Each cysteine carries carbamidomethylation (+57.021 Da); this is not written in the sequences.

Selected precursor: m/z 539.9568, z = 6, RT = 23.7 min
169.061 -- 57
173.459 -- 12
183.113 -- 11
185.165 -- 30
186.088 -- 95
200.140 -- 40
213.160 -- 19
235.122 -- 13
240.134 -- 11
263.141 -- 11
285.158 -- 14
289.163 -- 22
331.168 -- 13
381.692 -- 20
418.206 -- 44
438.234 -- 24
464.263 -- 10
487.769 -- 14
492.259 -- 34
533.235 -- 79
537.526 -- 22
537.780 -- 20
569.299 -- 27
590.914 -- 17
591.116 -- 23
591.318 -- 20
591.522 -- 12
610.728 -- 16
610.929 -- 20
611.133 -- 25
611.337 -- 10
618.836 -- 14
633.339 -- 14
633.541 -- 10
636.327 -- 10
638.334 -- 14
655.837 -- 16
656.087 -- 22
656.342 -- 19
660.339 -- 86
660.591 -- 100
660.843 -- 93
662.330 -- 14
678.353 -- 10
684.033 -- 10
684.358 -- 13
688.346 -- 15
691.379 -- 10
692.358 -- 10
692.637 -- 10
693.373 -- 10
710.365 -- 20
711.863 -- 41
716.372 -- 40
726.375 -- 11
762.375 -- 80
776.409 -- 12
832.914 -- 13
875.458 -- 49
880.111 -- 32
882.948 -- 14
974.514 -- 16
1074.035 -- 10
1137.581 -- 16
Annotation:
  289.163 y3
  418.206 y4
  533.235 y5
  331.168 y6^2
  762.375 y7
  381.692 y7^2
  875.458 y8
  438.234 y8^2
  974.514 y9
  487.769 y9^2
  1137.581 y10
  569.299 y10^2
  618.836 y11^2
  711.863 y13^2
  638.334 y17^3
  1074.035 y19^2
  716.372 y19^3
  880.111 y24^3
  186.088 b2
  285.158 b3
  169.061 b2-17
  185.165 int(VL-28)
  200.140 int(AK)
  213.160 int(VL)
  235.122 int(HP)
  263.141 int(VY)
  492.259 int(PGSIH)
Putative peptide: GQVLAKPGSIHPHTNFKGEVYVLTKDEGGR [confident]
Molecular formula: C144H228N42O43
Calculated monoisotopic mass: 3233.6945 Da
Error: +0.8 ppm
Backbone bonds with an ion: 15 of 29
Protein match: Elongation factor Tu (tuf, Q8R603)

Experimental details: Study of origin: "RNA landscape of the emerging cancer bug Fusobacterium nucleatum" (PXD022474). Material from Fusobacterium nucleatum subsp. nucleatum ATCC 23726 was analysed. Sample details: strain: ATCC 23726. Protease used: trypsin. Run on Orbitrap Fusion, fragmented with HCD.